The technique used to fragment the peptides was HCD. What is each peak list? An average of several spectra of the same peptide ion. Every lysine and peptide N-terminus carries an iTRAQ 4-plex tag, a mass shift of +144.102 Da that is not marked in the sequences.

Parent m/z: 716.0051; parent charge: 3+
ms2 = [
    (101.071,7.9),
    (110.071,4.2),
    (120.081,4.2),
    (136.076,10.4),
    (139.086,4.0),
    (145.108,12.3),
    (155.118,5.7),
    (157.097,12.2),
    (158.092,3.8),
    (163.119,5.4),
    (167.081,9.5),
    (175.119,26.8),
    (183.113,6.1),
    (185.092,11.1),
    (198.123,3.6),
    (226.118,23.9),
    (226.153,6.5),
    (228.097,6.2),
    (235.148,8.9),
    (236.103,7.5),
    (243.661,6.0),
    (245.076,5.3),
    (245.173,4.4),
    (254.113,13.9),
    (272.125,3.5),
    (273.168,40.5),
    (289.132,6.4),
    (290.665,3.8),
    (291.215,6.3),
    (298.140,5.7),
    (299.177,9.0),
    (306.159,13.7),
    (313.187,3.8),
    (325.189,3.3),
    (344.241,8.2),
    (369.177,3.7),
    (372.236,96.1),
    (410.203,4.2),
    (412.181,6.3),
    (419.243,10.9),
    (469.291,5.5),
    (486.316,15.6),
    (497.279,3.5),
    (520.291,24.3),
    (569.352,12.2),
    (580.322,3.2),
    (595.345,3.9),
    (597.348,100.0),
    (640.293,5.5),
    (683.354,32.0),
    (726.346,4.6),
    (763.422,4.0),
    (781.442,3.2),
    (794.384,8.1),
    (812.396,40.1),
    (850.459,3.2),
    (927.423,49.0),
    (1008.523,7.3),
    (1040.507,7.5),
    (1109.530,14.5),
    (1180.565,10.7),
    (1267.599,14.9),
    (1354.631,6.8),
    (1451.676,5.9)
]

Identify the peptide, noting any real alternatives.
1. QVPQPSSAS[Phospho]LDEYTLMR (95%)
2. QVPQPSS[Phospho]ASLDEYTLMR (5%)
The peaks do not settle the modification site.

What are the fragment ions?
101.071 Q immonium, 136.076 Y immonium, 145.108 intact tag, 157.097 int PS-CO, 158.092 y1-NH3, 167.081 int PS-H2O, 175.119 y1, 185.092 int PS, 198.123 int PQ-CO, 226.118 int PQ, 245.076 int DE, 245.173 a1, 254.113 int PSS-H2O, 272.125 int PSS, 273.168 b1, 289.132 y2-NH3, 306.159 y2, 325.189 int VPQ, 344.241 a2, 372.236 b2, 410.203 int PQPS, 419.243 y3, 469.291 b3, 520.291 y4, 569.352 a4, 580.322 b4-NH3, 597.348 b4, 683.354 y5, 726.346 y13-H3PO4++, 763.422 b6-H2O, 794.384 y6-H2O, 812.396 y6, 850.459 b7-H2O, 927.423 y7, 1008.523 b9-H3PO4, 1040.507 y8, 1109.530 y9-H3PO4, 1180.565 y10-H3PO4, 1267.599 y11-H3PO4, 1354.631 y12-H3PO4, 1451.676 y13-H3PO4